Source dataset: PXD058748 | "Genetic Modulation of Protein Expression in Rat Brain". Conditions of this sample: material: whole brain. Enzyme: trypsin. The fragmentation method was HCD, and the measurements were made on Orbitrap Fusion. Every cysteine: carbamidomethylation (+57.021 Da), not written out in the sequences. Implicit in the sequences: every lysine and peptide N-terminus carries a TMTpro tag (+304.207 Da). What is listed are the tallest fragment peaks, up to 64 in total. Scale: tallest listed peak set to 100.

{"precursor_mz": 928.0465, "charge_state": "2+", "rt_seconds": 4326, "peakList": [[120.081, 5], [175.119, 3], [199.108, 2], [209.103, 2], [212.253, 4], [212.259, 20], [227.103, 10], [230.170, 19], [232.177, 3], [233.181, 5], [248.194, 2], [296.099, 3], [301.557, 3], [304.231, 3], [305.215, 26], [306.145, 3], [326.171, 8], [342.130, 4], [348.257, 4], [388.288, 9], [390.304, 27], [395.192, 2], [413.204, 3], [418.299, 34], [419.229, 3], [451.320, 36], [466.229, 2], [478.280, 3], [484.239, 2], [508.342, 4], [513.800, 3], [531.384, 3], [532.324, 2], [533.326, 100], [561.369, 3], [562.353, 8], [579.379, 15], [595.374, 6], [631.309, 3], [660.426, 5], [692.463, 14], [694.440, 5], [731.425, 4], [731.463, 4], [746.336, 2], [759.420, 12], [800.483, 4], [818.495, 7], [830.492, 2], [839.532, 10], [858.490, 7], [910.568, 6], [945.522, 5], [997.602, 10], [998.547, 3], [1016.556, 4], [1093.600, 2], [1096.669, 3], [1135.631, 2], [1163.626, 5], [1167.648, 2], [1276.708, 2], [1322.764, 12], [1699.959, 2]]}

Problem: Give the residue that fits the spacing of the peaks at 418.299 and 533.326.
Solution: It works out to 115.027, which fits aspartate (D) (residue mass 115.027).

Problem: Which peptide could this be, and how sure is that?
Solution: IDPEVSAFLQK (0.99)

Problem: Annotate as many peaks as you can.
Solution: y1 at 451.32; y2 at 579.38; y3 at 692.46; y4 at 839.53; y5 at 910.57; y6 at 997.60; y7 at 1096.67; y9 at 1322.76; b1 at 418.30; b2 at 533.33; b4 at 759.42; b5 at 858.49; b6 at 945.52; b7 at 1016.56; b8 at 1163.63; b9 at 1276.71; y2-H2O at 561.37; y2-NH3 at 562.35; b7-H2O at 998.55; a1 at 390.30; a4 at 731.43; a5 at 830.49; a8 at 1135.63; internal PE-CO at 199.11; internal PE at 227.10; internal SAF at 306.15; internal PEV at 326.17; internal DPE at 342.13; internal PEVS at 413.20; internal SAFL at 419.23; internal PEVSA at 484.24; internal PEVSAF at 631.31; imm(F) at 120.08; intact tag at 305.22